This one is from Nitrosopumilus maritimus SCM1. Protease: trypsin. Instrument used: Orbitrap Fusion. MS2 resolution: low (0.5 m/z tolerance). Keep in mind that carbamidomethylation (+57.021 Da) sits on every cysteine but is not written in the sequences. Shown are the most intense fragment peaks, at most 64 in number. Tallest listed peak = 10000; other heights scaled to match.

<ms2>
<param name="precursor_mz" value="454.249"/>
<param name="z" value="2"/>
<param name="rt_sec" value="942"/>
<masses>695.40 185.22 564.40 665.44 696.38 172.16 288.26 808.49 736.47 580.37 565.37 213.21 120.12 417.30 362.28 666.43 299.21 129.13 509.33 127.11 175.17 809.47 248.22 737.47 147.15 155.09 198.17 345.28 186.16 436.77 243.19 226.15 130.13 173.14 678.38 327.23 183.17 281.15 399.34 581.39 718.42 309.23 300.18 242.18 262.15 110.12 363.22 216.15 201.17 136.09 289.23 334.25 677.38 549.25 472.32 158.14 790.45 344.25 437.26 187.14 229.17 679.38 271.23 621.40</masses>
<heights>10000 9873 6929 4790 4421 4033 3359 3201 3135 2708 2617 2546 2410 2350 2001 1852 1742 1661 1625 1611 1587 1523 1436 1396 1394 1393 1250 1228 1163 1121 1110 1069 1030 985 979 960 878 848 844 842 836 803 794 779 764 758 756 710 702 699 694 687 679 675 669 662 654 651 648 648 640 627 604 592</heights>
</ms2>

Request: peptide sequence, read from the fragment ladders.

For precursor m/z 454.249 and charge 2+: neutral mass 906.483 Da.

y series | from C-terminus | start H2O + H+ (19.018):
y1 147.15: +128.13 = K/Q
y2 248.22: +101.07 = T
y3 362.28: +114.06 = N
y4 509.33: +147.05 = F
y5 580.37: +71.04 = A
y6 695.40: +115.03 = D
y7 808.49: +113.09 = L/I
MH+ minus the last y ion: 99.00 = V

b series, N-terminal end first, starting from the mass of a proton (1.007):
b2 213.21: +212.20 = possibly D + P, or L/I + V
b ion 399.34: +186.13 = possibly W, or A + D, or E + G, or S + V

The peptide assignment is VLDAFNTK, for which the calculated mass is 906.481 Da. The steps do not tell L from I or K from Q, so the letters chosen there are not shown by the ladders.

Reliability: confident, 99%
What each peak is:
695.40 → y6
185.22 → a2
696.38 → y6 M+1
808.49 → y7
580.37 → y5
213.21 → b2
120.12 → immonium F
362.28 → y3
129.13 → y1-H2O
509.33 → y4
809.47 → y7 M+1
248.22 → y2
147.15 → y1
678.38 → y6-NH3
399.34 → b4
581.39 → y5 M+1
677.38 → y6-H2O
790.45 → y7-H2O
344.25 → y3-H2O